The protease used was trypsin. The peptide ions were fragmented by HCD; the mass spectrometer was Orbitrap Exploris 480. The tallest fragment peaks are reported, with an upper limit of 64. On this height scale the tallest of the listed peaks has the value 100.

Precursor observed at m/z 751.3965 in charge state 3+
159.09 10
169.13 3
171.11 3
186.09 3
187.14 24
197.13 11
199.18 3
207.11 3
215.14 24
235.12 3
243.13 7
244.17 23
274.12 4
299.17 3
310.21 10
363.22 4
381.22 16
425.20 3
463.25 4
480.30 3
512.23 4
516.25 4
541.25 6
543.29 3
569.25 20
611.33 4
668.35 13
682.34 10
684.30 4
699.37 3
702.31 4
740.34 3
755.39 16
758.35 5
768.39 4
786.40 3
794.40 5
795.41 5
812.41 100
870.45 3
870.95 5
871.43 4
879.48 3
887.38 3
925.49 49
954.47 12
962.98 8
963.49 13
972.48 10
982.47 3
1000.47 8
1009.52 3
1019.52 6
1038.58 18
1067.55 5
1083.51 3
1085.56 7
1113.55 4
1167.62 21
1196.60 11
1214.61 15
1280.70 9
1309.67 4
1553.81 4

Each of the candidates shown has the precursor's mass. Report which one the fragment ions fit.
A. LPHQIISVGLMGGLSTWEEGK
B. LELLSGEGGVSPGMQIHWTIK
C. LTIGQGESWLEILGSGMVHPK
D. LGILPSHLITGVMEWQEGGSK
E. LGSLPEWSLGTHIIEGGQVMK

Select C (LTIGQGESWLEILGSGMVHPK). The b and y ions that match come to 0 for A, 2 for B, 21 for C, 1 for D and 1 for E.

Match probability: 0.99
Marked peaks: 244.17 -> y2; 381.22 -> y3; 480.30 -> y4; 611.33 -> y5; 668.35 -> y6; 755.39 -> y7; 812.41 -> y8; 925.49 -> y9; 463.25 -> y9²⁺; 1038.58 -> y10; 1167.62 -> y11; 1280.70 -> y12; 1553.81 -> y14; 962.98 -> y18²⁺; 1019.52 -> y19²⁺; 215.14 -> b2; 699.37 -> b7; 786.40 -> b8; 972.48 -> b9; 1085.56 -> b10; 1214.61 -> b11; 363.22 -> y3-H2O; 794.40 -> y8-H2O; 197.13 -> b2-H2O; 310.21 -> b3-H2O; 682.34 -> b7-NH3; 768.39 -> b8-H2O; 954.47 -> b9-H2O; 1067.55 -> b10-H2O; 1196.60 -> b11-H2O; 1309.67 -> b12-H2O; 187.14 -> a2; 171.11 -> int. IG; 186.09 -> int. GQ; 235.12 -> int. HP; 243.13 -> int. LE; 274.12 -> int. SW; 299.17 -> int. IGQ; 425.20 -> int. GMVH; 516.25 -> int. ESWL; 159.09 -> imm. W; 963.49 -> y18²⁺+i